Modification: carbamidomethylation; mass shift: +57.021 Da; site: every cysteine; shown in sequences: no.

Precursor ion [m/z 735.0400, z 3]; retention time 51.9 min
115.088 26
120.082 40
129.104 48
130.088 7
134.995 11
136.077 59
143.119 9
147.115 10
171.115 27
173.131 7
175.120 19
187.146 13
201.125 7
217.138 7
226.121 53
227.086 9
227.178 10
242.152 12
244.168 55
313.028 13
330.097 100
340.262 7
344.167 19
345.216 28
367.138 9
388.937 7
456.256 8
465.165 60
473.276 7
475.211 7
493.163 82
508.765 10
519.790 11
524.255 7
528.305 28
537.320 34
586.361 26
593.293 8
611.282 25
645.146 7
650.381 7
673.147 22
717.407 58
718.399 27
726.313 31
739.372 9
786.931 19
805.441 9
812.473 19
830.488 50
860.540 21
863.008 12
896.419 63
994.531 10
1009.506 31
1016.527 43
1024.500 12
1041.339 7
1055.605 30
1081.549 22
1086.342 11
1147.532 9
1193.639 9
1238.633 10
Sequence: QKIGEEAMFNPQLMIQTPK
Reliability: 0.90
Other candidates: none found
PTMs: none
Monoisotopic mass: 2202.1177 Da
Backbone bonds with an ion: 8 of 18
Protein: Protein patched homolog 1 (PTCH1, Q13635)
Taxon: Homo sapiens
Residues whose order the peaks leave open: Q1-N10, P11-Q12
Interpreted peaks:
y_1: 147.115
y_2: 244.168
y_3: 345.216
y_4: 473.276
y_5: 586.361
y_6: 717.407
y_7: 830.488
y_9: 1055.605
y_9++: 528.305
y_1-H2O: 129.104
y_1-NH3: 130.088
y_4-NH3: 456.256
y_7-H2O: 812.473
y_9-NH3++: 519.790
b_7-NH3: 739.372
F immonium: 120.082

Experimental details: Sample organism: Homo sapiens. Proteolytic enzyme: trypsin. How were the ions fragmented? By HCD.